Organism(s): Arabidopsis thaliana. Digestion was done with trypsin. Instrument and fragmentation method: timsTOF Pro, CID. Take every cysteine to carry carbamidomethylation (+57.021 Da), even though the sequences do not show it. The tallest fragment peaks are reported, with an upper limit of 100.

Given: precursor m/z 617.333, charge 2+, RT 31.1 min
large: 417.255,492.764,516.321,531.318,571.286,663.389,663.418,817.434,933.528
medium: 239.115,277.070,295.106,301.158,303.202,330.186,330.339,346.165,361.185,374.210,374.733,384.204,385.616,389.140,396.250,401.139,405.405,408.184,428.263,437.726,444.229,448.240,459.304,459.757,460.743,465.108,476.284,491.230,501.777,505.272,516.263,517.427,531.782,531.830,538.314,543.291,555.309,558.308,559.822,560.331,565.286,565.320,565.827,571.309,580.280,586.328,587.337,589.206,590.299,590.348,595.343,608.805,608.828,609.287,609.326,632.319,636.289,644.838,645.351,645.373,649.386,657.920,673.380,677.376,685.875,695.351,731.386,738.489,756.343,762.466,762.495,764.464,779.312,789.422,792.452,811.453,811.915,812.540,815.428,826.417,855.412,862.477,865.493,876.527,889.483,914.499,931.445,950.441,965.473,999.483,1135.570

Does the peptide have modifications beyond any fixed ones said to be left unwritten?
No, nothing to report.

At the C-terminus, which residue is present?
It is arginine (R).

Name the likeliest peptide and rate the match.
DGKGNVFVLER
Probability correct: 99%

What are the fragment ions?
  301.16 b3
  417.26 y3
  459.30 internal VFVL
  516.32 y4
  531.32 y9^2
  543.29 a6
  559.82 y10^2
  571.29 b6
  608.83 p-17^2
  609.33 p-17^2 isotope
  645.37 y5-18
  663.39 y5
  762.47 y6
  817.43 b8
  933.53 y8

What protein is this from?
Fibrillin-5, chloroplastic (FBN5, Q5M755), residues 259 to 269; number of other genes with the same peptide: 3.

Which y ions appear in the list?
y3, y4, y5, y6, y8, y9 and y10.